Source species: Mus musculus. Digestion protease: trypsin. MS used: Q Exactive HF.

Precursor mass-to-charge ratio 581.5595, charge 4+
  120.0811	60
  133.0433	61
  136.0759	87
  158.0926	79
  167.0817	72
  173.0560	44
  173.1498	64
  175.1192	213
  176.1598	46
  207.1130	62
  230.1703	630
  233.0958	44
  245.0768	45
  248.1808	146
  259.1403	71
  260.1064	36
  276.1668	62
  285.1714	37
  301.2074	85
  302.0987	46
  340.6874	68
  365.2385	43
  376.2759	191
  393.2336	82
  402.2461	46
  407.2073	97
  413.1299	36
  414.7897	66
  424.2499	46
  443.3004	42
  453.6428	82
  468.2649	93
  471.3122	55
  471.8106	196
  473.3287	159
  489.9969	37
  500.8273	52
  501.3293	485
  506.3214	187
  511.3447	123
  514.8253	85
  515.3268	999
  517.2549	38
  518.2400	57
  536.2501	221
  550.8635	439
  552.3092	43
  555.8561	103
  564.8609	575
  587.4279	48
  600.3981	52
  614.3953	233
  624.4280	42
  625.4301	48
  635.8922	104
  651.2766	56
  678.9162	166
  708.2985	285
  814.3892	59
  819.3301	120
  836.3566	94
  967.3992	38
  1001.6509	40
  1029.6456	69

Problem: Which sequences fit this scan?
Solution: (tmt)-K(tmt)IQGGSVVEMQGDEMTR (almost certain)

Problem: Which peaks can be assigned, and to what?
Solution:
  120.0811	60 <?>
  133.0433	61 <?>
  136.0759	87 <?>
  158.0926	79 <y1-NH3+>
  167.0817	72 <?>
  173.0560	44 <internal GD>
  173.1498	64 <?>
  175.1192	213 <y1+>
  176.1598	46 <?>
  207.1130	62 <?>
  230.1703	630 <intact tag>
  233.0958	44 <internal MT>
  245.0768	45 <internal DE>
  248.1808	146 <?>
  259.1403	71 <y2-NH3+>
  260.1064	36 <internal MQ>
  276.1668	62 <y2+>
  285.1714	37 <?>
  301.2074	85 <?>
  302.0987	46 <internal GDE>
  340.6874	68 <?>
  365.2385	43 <?>
  376.2759	191 <?>
  393.2336	82 <?>
  402.2461	46 <?>
  407.2073	97 <y3+>
  413.1299	36 <?>
  414.7897	66 <b3++>
  424.2499	46 <?>
  443.3004	42 <b4++>
  453.6428	82 <?>
  468.2649	93 <?>
  471.3122	55 <?>
  471.8106	196 <b5++>
  473.3287	159 <?>
  489.9969	37 <?>
  500.8273	52 <?>
  501.3293	485 <?>
  506.3214	187 <b6-H2O++>
  511.3447	123 <?>
  514.8253	85 <?>
  515.3268	999 <b6++>
  517.2549	38 <?>
  518.2400	57 <y4-H2O+>
  536.2501	221 <y4+>
  550.8635	439 <?>
  552.3092	43 <?>
  555.8561	103 <b7-H2O++>
  564.8609	575 <b7++>
  587.4279	48 <b1+>
  600.3981	52 <?>
  614.3953	233 <b8++>
  624.4280	42 <?>
  625.4301	48 <?>
  635.8922	104 <?>
  651.2766	56 <y5+>
  678.9162	166 <b9++>
  708.2985	285 <y6+>
  814.3892	59 <?>
  819.3301	120 <y7-NH3+>
  836.3566	94 <y7+>
  967.3992	38 <y8+>
  1001.6509	40 <a6+>
  1029.6456	69 <b6+>

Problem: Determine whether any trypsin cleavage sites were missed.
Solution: The sequence shows 1: after K1.

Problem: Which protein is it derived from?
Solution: Isocitrate dehydrogenase [NADP] cytoplasmic (Idh1, O88844), residues 4 to 20.

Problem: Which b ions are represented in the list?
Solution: b1, b3, b4, b5, b6, b7, b8 and b9.

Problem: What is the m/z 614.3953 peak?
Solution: m/z: 614.3953 | Ion: b8++ | Description: the first 8 residues (KIQGGSVV), charge 2+